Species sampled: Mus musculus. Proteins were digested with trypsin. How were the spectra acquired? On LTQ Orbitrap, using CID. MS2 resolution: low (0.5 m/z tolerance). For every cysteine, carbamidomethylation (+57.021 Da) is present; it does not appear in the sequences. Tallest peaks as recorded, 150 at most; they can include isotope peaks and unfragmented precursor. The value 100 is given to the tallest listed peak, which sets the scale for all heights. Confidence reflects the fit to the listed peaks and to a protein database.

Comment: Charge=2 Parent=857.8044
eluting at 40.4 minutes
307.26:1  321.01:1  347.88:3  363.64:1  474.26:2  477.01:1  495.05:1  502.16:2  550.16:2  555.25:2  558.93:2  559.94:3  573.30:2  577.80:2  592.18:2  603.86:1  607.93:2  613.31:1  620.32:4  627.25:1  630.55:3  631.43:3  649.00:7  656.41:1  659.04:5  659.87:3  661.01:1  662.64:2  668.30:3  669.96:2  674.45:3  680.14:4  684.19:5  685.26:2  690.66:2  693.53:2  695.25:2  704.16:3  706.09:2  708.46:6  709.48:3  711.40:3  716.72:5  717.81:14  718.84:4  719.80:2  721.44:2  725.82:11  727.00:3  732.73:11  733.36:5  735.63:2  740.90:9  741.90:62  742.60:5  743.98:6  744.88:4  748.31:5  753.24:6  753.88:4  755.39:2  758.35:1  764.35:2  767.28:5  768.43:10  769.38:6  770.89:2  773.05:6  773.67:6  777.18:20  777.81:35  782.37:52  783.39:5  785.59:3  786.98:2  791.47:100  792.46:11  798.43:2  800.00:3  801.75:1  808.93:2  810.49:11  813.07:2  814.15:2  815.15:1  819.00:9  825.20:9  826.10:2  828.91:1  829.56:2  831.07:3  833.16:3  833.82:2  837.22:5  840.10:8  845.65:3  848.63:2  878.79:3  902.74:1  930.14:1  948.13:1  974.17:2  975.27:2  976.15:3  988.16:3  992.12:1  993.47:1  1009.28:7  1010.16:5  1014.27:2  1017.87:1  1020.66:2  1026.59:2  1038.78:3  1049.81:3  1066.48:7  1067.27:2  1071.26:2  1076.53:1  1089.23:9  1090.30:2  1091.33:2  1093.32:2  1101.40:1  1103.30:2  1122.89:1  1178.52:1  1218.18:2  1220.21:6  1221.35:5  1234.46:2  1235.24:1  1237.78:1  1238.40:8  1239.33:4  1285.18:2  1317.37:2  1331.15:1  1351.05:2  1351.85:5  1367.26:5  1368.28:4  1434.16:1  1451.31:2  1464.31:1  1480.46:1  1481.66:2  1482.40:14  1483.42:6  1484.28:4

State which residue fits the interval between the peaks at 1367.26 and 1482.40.
Delta = 115.14; match: aspartate (D) (residue mass 115.03).

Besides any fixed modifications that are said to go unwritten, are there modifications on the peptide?
No modification to report.

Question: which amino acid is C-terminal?
The residue is aspartate (D).

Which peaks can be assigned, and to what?
m/z 649.00: y6
m/z 706.09: y7
m/z 732.73: b13-H2O(2+)
m/z 740.90: y13(2+) or b6
m/z 741.90: b13(2+)
m/z 782.37: b14-H2O(2+)
m/z 791.47: b14(2+)
m/z 837.22: y8
m/z 1009.28: b8
m/z 1010.16: b8 13C
m/z 1066.48: b9
m/z 1089.23: y10
m/z 1090.30: y10 13C
m/z 1238.40: b11
m/z 1239.33: b11 13C
m/z 1367.26: b12
m/z 1368.28: b12 13C
m/z 1482.40: b13
m/z 1483.42: b13 13C

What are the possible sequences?
FSEMMDHMGGDEDVD - confident